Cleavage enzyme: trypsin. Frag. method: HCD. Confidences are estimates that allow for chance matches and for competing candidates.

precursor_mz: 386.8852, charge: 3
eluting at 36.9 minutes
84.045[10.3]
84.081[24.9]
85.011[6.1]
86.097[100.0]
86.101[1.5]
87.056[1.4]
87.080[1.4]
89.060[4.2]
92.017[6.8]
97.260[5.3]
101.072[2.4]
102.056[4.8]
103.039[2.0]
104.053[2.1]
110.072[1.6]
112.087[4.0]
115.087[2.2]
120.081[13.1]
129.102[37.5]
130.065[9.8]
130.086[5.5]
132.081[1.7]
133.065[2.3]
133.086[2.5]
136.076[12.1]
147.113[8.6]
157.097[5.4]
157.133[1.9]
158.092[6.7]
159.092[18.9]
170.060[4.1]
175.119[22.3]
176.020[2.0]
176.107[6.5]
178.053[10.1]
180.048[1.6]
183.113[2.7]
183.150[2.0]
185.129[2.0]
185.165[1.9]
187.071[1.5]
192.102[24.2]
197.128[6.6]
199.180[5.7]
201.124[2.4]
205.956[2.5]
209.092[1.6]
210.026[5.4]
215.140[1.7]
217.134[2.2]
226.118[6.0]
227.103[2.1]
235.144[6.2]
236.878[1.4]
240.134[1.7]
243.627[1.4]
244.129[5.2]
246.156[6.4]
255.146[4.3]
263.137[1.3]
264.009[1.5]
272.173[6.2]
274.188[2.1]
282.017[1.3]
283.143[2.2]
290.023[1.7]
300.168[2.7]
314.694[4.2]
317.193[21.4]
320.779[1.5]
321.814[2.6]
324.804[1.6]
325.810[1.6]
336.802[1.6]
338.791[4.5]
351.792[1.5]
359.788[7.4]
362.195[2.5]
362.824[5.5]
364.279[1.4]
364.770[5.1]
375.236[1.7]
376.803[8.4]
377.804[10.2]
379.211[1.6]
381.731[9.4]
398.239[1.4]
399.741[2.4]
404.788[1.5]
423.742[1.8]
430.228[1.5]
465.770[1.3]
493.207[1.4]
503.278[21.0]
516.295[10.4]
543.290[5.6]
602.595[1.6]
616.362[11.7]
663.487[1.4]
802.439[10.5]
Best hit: LDKWLWAAR (0.99)
PTMs: none | Error: -0.7 ppm | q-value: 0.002 | Neutral mass: 1157.634 Da | Order taken from the database: L1-D2
Identified fragments: 175.119 (y1+) | 246.156 (y2+) | 317.193 (y3+) | 503.278 (y4+) | 616.362 (y5+) | 802.439 (y6+) | 465.770 (y7++) | 543.290 (b4+) | 158.092 (y1-NH3+) | 300.168 (y3-NH3+) | 243.627 (y4-NH3++) | 201.124 (a2+) | 84.081 (immonium K-NH3) | 86.097 (immonium L/I) | 112.087 (immonium R-NH3) | 159.092 (immonium W)